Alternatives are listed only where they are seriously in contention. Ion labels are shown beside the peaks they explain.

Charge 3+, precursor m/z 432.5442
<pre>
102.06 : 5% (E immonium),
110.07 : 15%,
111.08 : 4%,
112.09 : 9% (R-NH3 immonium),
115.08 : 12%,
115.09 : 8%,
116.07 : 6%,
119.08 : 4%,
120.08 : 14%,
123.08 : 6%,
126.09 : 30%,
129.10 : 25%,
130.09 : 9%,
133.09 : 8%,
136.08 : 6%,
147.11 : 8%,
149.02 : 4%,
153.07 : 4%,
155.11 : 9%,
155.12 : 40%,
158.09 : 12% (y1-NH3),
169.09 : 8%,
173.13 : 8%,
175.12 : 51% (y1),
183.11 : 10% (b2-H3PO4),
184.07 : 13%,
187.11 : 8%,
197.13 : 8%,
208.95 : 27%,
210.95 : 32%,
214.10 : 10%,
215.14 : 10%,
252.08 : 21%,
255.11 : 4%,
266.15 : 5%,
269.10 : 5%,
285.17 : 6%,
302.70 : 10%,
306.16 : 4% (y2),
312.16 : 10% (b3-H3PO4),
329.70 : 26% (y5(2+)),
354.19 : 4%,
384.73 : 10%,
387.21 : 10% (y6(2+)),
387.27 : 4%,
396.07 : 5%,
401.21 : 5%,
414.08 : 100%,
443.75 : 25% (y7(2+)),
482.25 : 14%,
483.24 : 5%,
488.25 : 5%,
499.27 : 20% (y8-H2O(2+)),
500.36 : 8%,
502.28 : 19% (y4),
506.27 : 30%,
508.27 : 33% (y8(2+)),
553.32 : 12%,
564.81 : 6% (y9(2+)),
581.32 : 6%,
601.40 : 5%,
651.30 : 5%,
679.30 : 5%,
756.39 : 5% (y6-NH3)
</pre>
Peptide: S[Phospho]LEIDRPVMR (near certain, 99%)
Modifications: phosphorylation on S1
Formula: C51H91N16O19PS
Calculated monoisotopic mass: 1294.6105 Da
Explained intensity: 29%
Bonds covered: 8 of 9
Taxon: Neurospora crassa
Observed mass: 1294.611 Da

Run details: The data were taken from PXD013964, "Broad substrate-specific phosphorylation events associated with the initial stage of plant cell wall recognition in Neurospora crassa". The sample under study is from Neurospora crassa. Experimental condition: strain: FGSC 2489; genotype: wild type; medium: Vogel's salts, pre-grown on 2% sucrose; treatment: cellobiose; dose: 0.5%; time: 2 minute; extract: IMAC phosphopeptide enrichment. Proteolytic enzyme: trypsin. Data were collected on Q Exactive.